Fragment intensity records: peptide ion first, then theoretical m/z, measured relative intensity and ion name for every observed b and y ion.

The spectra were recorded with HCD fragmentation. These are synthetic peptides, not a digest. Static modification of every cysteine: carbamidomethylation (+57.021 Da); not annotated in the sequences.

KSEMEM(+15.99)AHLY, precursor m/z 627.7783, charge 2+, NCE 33
182.08 21% = y1 / 216.13 11% = b2 / 295.17 27% = y2 / 376.65 6% = b6^2 / 432.22 40% = y3 / 476.22 5% = b4 / 480.70 100% = b8^2 / 503.26 10% = y4 / 537.24 15% = b9^2 / 605.26 10% = b5 /
650.30 7% = y5 / 752.30 6% = b6 / 823.33 50% = b7 / 910.38 15% = y7 / 960.39 31% = b8 / 1039.42 19% = y8 / 1126.45 40% = y9

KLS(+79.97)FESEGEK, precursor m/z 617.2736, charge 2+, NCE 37
147.11 83% = y1 / 242.19 90% = b2 / 276.16 14% = y2 / 333.18 100% = y3 / 462.22 26% = y4 / 549.25 79% = y5 / 678.29 31% = y6 / 685.30 7% = b5 / 825.36 52% = y7 / 992.36 7% = y8

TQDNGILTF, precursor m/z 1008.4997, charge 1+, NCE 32
230.11 88% = b2 / 267.13 23% = y2 / 345.14 63% = b3 / 459.18 19% = b4 / 516.20 100% = b5 / 629.29 43% = b6 / 742.37 7% = b7

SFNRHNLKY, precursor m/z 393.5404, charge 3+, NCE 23
182.08 23% = y1 / 235.11 9% = b2 / 253.13 3% = b4^2 / 310.18 8% = y2 / 321.66 14% = b5^2 / 378.68 18% = b6^2 / 415.74 4% = y6^2 / 423.26 4% = y3 / 435.22 16% = b7^2 / 472.76 100% = y7^2 /
499.27 34% = b8^2 / 505.25 3% = b4 / 537.30 10% = y4 / 546.29 29% = y8^2 / 642.31 4% = b5 / 674.36 1% = y5 / 756.35 3% = b6 / 869.44 6% = b7

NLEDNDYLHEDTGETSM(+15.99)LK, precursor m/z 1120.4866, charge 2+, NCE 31
147.11 39% = y1 / 228.13 95% = b2 / 260.20 48% = y2 / 357.18 52% = b3 / 407.23 27% = y3 / 472.20 12% = b4 / 494.26 44% = y4 / 586.25 8% = b5 / 595.31 48% = y5 / 632.28 9% = y11^2 /
701.27 45% = b6 / 770.35 14% = y13^2 / 781.38 26% = y7 / 864.34 11% = b7 / 882.42 64% = y8 / 884.89 32% = y15^2 / 942.40 26% = y16^2 / 977.42 8% = b8 / 997.45 53% = y9 / 1006.92 26% = y17^2 /
1114.48 62% = b9 / 1126.49 73% = y10 / 1243.52 24% = b10 / 1263.55 100% = y11 / 1358.55 32% = b11 / 1376.64 29% = y12

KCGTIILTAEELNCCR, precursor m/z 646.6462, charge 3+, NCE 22
175.12 7% = y1 / 335.15 15% = y2 / 393.73 7% = b7^2 / 444.25 26% = b8^2 / 479.77 7% = b9^2 / 490.70 7% = y7^2 / 495.18 33% = y3 / 526.22 11% = y8^2 / 544.29 30% = b10^2 / 560.29 11% = b5 /
576.74 7% = y9^2 / 608.82 52% = b11^2 / 609.22 100% = y4 / 633.28 7% = y10^2 / 673.37 44% = b6 / 722.31 63% = y5 / 786.45 44% = b7 / 802.39 7% = b14^2 / 851.35 52% = y6 / 887.50 19% = b8 /
958.54 22% = b9 / 980.39 52% = y7 / 1051.43 19% = y8 / 1087.58 11% = b10 / 1152.48 15% = y9 / 1216.62 11% = b11